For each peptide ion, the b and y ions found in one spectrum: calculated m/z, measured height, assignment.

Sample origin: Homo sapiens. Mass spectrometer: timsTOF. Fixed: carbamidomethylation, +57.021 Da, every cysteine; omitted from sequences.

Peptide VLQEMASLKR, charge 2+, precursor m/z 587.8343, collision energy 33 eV
341.218   69 [b3]
416.298   595 [y3]
470.261   602 [b4]
503.330   397 [y4]
574.367   420 [y5]
601.301   305 [b5]
672.339   313 [b6]
705.408   999 [y6]
834.450   846 [y7]
962.509   229 [y8]
1075.593   435 [y9]

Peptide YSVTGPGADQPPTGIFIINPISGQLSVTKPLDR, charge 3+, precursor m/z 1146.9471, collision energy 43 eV
500.283   493 [y4]
733.352   212 [b8]
848.378   363 [b9]
869.497   540 [y16(2+)]
915.526   568 [y8]
976.437   999 [b10]
1073.490   274 [b11]
1296.231   280 [y24(2+)]
1466.301   479 [y28(2+)]

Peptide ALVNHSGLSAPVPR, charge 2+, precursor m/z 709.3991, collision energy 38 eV
468.293   999 [y4]
535.299   812 [b5]
539.330   562 [y5]
796.468   395 [y8]
883.500   677 [y9]
1134.601   208 [y11]

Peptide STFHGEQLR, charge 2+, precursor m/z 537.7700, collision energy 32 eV
416.262   442 [y3]
530.236   382 [b5]
545.304   623 [y4]
602.326   999 [y5]
739.385   469 [y6]
886.453   543 [y7]

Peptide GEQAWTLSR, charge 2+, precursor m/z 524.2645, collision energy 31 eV
262.151   544 [y2]
315.130   755 [b3]
375.235   810 [y3]
476.283   999 [y4]
662.362   488 [y5]
733.399   866 [y6]
861.458   866 [y7]

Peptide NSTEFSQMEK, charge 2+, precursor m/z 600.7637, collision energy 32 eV
202.082   537 [b2]
535.254   444 [y4]
579.241   564 [b5]
622.286   786 [y5]
769.355   647 [y6]
794.332   462 [b7]
898.398   999 [y7]
999.445   83 [y8]
1086.477   213 [y9]

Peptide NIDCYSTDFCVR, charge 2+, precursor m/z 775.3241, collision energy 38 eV
228.134   666 [b2]
274.187   354 [y2]
343.161   527 [b3]
434.218   472 [y3]
503.192   493 [b4]
581.286   999 [y4]
666.255   153 [b5]
696.313   825 [y5]
753.287   409 [b6]
797.361   728 [y6]
884.393   958 [y7]
1047.456   513 [y8]
1207.487   333 [y9]
1322.514   576 [y10]

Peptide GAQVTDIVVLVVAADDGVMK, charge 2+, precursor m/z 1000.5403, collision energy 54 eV
257.124   928 [b3]
549.270   856 [y5]
664.297   742 [y6]
685.352   999 [b7]
735.334   414 [y7]

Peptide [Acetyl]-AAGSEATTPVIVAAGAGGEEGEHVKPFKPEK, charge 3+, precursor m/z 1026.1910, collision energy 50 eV
329.146   430 [b4]
458.188   541 [b5]
529.225   999 [b6]
869.942   506 [y16(2+)]
873.519   146 [y7]
898.452   624 [y17(2+)]
1019.024   381 [y20(2+)]
1040.526   361 [b11]
1075.566   590 [y21(2+)]
1109.647   333 [y9]
1173.626   611 [y23(2+)]
1274.674   437 [y25(2+)]
1295.711   298 [y11]
1310.193   576 [y26(2+)]

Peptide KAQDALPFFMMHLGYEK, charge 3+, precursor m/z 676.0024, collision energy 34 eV
328.198   407 [b3]
362.703   668 [b7(2+)]
439.215   75 [y7(2+)]
439.219   395 [y3]
443.225   651 [b4]
496.240   343 [y4]
504.736   314 [y8(2+)]
514.262   395 [b5]
609.324   343 [y5]
627.346   575 [b6]
651.804   999 [y10(2+)]
700.331   494 [y11(2+)]
709.341   441 [b12(2+)]
746.383   389 [y6]
765.883   395 [b13(2+)]
794.394   395 [b14(2+)]
849.905   552 [y14(2+)]
871.467   52 [b8]
875.926   285 [b15(2+)]
877.424   279 [y7]
949.452   732 [y16(2+)]
1008.464   105 [y8]
1018.536   122 [b9]
1155.533   308 [y9]
1302.601   337 [y10]

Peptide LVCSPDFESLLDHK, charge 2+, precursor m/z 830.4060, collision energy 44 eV
284.172   616 [y2]
373.190   999 [b3]
399.199   831 [y3]
460.222   215 [b4]
512.283   233 [y4]
625.367   486 [y5]
712.399   616 [y6]
819.371   448 [b7]
841.441   243 [y7]
988.510   373 [y8]
1103.537   644 [y9]
1200.589   821 [y10]
1261.613   411 [b11]
1287.622   318 [y11]
1447.652   392 [y12]

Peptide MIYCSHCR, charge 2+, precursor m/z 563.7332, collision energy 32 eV
245.132   382 [b2]
408.195   573 [b3]
472.209   449 [y3]
559.241   399 [y4]
719.271   999 [y5]
792.317   354 [b6]
882.335   707 [y6]
995.419   494 [y7]

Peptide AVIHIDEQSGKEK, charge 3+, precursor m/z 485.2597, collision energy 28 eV
404.250   919 [y3]
421.256   300 [b4]
453.738   230 [b8(2+)]
461.272   779 [y4]
534.340   310 [b5]
548.304   659 [y5]
585.791   370 [y10(2+)]
642.333   999 [y11(2+)]
649.367   839 [b6]
654.333   230 [b12(2+)]
676.362   480 [y6]
691.867   100 [y12(2+)]
778.409   669 [b7]
805.405   430 [y7]
906.468   440 [b8]
920.432   729 [y8]
1033.516   390 [y9]

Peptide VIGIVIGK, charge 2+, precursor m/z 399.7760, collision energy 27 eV
204.134   999 [y2]
270.181   416 [b3]
317.218   583 [y3]
586.392   609 [y6]
699.476   396 [y7]